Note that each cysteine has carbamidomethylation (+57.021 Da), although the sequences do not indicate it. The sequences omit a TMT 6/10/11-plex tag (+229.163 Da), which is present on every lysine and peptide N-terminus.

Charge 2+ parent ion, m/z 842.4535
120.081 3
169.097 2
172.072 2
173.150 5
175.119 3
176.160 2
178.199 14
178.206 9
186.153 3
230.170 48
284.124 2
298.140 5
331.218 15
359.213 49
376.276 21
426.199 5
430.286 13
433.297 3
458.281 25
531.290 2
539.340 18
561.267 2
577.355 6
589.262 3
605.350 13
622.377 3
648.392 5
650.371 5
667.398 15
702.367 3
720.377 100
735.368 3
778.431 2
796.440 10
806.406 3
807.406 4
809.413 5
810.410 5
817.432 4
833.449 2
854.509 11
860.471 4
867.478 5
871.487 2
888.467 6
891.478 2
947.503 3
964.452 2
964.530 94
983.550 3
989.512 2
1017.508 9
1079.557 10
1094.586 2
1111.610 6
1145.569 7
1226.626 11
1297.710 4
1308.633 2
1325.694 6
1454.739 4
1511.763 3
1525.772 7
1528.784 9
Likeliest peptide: EVFDPAEQYK (almost certain)
Mods: only the fixed ones | Theoretical neutral mass: 1682.8921 Da | Bonds covered: 9 of 9 | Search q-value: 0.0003 | Taxon: Mus musculus | Neutral mass: 1682.892 Da | Residues whose order the peaks leave open: none
Peak labels: imm F = 120.081; int(PA) = 169.097; tag ion = 230.170; int(DPA) = 284.124; int(PAE) = 298.140; a1 = 331.218; b1 = 359.213; y1 = 376.276; int(PAEQ) = 426.199; a2 = 430.286; b2 = 458.281; y2 = 539.340; a3 = 577.355; int(PAEQY) = 589.262; b3 = 605.350; y3-NH3 = 650.371; y3 = 667.398; b4-H2O = 702.367; b4 = 720.377; y4-H2O = 778.431; y4 = 796.440; b5 = 817.432; prec-H2O^2 = 833.449; a6 = 860.471; y5 = 867.478; b6 = 888.467; y6-NH3 = 947.503; y6 = 964.530; a7 = 989.512; b7 = 1017.508; y7 = 1079.557; b8 = 1145.569; y8 = 1226.626; b9 = 1308.633; y9 = 1325.694

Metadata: The sample was obtained from Mus musculus. Recorded for this sample: run type: fraction series; material: liver; genotype: Hlcs floxed; time: 24 h fasted; tmt mix: eGFP-injected control and iCre-injected Hlcs liver knockout; fraction: 16. enzyme=trypsin. MS2 spectra: HCD, acquired on Orbitrap Fusion Lumos.